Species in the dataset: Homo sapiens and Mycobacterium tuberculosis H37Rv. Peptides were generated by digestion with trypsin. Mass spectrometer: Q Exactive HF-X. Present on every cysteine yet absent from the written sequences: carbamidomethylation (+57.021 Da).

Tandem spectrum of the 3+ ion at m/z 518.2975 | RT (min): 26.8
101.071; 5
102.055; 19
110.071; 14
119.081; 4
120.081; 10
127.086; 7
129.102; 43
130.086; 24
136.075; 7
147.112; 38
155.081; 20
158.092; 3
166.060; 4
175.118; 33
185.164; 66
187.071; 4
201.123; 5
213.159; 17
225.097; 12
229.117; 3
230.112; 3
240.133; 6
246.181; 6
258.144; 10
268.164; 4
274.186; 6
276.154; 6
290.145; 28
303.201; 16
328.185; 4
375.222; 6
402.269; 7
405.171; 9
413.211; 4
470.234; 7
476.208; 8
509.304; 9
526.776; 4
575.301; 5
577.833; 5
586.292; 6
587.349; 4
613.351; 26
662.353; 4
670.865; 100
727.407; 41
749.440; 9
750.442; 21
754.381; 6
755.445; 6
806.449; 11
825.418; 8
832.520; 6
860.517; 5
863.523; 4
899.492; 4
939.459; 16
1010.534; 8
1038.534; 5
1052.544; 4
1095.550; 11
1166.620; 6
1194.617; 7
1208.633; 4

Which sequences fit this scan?
VLDAVRGSPAANVGVK
Confidence in the match: confident, 99%

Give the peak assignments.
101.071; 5 ?
102.055; 19 ?
110.071; 14 ?
119.081; 4 ?
120.081; 10 ?
127.086; 7 ?
129.102; 43 y1-H2O
130.086; 24 y1-NH3
136.075; 7 ?
147.112; 38 y1
155.081; 20 ?
158.092; 3 ?
166.060; 4 ?
175.118; 33 ?
185.164; 66 a2
187.071; 4 int(DA)
201.123; 5 int(LD-CO)
213.159; 17 b2
225.097; 12 ?
229.117; 3 int(LD)
230.112; 3 ?
240.133; 6 int(PAA)
246.181; 6 y2
258.144; 10 ?
268.164; 4 ?
274.186; 6 ?
276.154; 6 ?
290.145; 28 ?
303.201; 16 y3
328.185; 4 b3
375.222; 6 ?
402.269; 7 y4
405.171; 9 ?
413.211; 4 ?
470.234; 7 ?
476.208; 8 ?
509.304; 9 ?
526.776; 4 ?
575.301; 5 ?
577.833; 5 y12++
586.292; 6 ?
587.349; 4 y6
613.351; 26 y13++
662.353; 4 y14-NH3++
670.865; 100 y14++
727.407; 41 y15++
749.440; 9 ?
750.442; 21 ?
754.381; 6 ?
755.445; 6 y8
806.449; 11 ?
825.418; 8 ?
832.520; 6 ?
860.517; 5 ?
863.523; 4 ?
899.492; 4 y10
939.459; 16 ?
1010.534; 8 ?
1038.534; 5 ?
1052.544; 4 ?
1095.550; 11 ?
1166.620; 6 ?
1194.617; 7 ?
1208.633; 4 ?

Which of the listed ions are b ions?
b2 and b3.

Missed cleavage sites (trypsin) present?
Cleavage was missed after R6, for a total of 1.

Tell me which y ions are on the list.
y1, y2, y3, y4, y6, y8, y10, y12, y13, y14 and y15.

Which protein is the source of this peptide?
Transthyretin (TTR, O46375, Bos taurus), residues 36 to 51.